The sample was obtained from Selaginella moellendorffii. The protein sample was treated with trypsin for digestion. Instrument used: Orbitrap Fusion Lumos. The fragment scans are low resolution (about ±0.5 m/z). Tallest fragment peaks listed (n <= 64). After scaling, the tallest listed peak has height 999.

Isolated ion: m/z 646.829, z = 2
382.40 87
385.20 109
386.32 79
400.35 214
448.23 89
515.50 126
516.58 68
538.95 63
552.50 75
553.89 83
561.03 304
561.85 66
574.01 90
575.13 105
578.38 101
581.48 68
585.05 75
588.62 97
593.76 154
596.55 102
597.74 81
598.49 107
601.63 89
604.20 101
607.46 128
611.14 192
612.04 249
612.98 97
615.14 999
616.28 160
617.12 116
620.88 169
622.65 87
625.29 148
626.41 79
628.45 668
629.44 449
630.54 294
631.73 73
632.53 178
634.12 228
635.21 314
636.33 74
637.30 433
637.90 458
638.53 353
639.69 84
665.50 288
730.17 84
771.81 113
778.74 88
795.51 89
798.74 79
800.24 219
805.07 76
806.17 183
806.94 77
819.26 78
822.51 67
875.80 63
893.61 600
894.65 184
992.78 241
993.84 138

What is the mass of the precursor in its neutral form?
With 1.00728 as the proton mass, (m/z − 1.00728) × 2 = 1291.643 Da.

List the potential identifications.
GDKVDLSQVM[Oxidation]GK
Match probability: 0.99

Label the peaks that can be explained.
382.40 b(4)-H2O
400.35 b(4)
515.50 b(5)
561.03 y(10) 2+
578.38 y(5)
628.45 b(6)
637.90 prec-H2O 2+
665.50 y(6)
893.61 y(8)
894.65 y(8) 13C
992.78 y(9)
993.84 y(9) 13C

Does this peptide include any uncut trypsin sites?
It contains 1, located after K3.

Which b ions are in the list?
b4, b5 and b6.

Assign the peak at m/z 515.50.
It is b(5) at m/z 515.50: the first 5 residues (GDKVD), charge 1+.